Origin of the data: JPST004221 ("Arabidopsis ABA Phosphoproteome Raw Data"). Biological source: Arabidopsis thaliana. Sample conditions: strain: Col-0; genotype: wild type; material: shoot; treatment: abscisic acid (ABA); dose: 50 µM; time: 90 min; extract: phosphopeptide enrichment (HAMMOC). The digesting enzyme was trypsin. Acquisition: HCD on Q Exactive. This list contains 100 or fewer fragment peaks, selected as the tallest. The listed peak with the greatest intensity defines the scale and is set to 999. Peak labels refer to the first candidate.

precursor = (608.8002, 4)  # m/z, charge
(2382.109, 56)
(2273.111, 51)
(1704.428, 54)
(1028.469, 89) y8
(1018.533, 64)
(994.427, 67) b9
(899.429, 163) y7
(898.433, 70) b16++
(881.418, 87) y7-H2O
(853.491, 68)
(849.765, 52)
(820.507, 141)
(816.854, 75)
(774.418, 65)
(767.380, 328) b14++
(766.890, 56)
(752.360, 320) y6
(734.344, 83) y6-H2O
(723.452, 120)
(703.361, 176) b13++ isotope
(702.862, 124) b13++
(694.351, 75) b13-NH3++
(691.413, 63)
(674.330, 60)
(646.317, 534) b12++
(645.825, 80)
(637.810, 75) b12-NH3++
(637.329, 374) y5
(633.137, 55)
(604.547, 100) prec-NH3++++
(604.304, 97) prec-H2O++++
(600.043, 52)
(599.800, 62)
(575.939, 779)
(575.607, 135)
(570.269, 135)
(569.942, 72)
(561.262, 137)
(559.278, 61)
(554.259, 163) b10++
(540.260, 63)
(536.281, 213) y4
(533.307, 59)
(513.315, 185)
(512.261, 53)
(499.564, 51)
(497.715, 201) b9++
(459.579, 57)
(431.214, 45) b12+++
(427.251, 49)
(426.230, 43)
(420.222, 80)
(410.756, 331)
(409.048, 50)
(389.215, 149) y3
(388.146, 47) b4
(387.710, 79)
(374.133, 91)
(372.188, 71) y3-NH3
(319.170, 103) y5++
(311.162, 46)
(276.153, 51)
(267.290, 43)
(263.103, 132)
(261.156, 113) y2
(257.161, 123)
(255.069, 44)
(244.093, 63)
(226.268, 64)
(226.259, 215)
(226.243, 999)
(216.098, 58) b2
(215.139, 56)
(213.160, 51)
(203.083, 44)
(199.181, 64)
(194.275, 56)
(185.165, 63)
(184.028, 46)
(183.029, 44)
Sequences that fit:
  TNDGKPEN(+0.98)HILAIEFDTFQNK, 90%
PTMs: deamidation on N8 | Elemental formula: C107H162N28O37 | Theoretical neutral mass: 2431.1656 Da | Error: +2.5 ppm | Intensity explained: 40% | Backbone bonds with an ion: 12 of 20 | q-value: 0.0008 | Measured neutral mass: 2431.172 Da